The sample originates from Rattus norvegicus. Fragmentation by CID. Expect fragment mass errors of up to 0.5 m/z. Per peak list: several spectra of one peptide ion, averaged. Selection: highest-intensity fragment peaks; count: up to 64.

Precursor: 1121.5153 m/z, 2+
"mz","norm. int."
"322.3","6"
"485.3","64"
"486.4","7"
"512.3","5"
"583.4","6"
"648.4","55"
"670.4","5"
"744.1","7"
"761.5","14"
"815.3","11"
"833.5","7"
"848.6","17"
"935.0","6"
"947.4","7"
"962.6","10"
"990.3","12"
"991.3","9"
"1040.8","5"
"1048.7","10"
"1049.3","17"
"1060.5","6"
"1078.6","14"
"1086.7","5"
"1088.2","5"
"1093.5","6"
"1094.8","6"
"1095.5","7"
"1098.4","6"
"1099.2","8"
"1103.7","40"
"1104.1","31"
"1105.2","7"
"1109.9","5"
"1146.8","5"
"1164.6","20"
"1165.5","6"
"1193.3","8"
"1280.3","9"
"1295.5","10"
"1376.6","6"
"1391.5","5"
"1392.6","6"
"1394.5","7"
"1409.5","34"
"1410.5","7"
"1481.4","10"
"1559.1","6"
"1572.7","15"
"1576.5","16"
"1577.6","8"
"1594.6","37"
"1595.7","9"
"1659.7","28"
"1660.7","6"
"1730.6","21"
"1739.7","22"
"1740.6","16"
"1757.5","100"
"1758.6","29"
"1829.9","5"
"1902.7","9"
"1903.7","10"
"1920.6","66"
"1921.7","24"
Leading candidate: AAQAAVASYNMDSNSLYYFR
Certainty: confident, 99%
Runners-up: none
Modifications: none | Theoretical neutral mass: 2241.0161 Da | Intensity explained: 77% | Bonds covered: 14 of 19 | Residues whose order the peaks leave open: A1-A5, F19-R20
Annotated peaks:
y2 322.3
y3 485.3
y4 648.4
y5 761.5
y6 848.6
y7 962.6
y8 1049.3
y9 1164.6
y10 1295.5
y11 1409.5
y12 1572.7
y13 1659.7
y14 1730.6
y15 1829.9
b6 512.3
b7 583.4
b8 670.4
b9 833.5
b10 947.4
b11 1078.6
b12 1193.3
b14 1394.5
b16 1594.6
b17 1757.5
b18 1920.6
y11-H2O 1391.5
y11-NH3 1392.6
b9-H2O 815.3
b11-H2O 1060.5
b14-H2O 1376.6
b17-H2O 1739.7
b18-H2O 1902.7
y3 isotope 486.4
y9 isotope 1165.5
y11 isotope 1410.5
b16 isotope 1595.7
y13 isotope 1660.7
b17-H2O isotope 1740.6
b17 isotope 1758.6
b18-H2O isotope 1903.7
b18 isotope 1921.7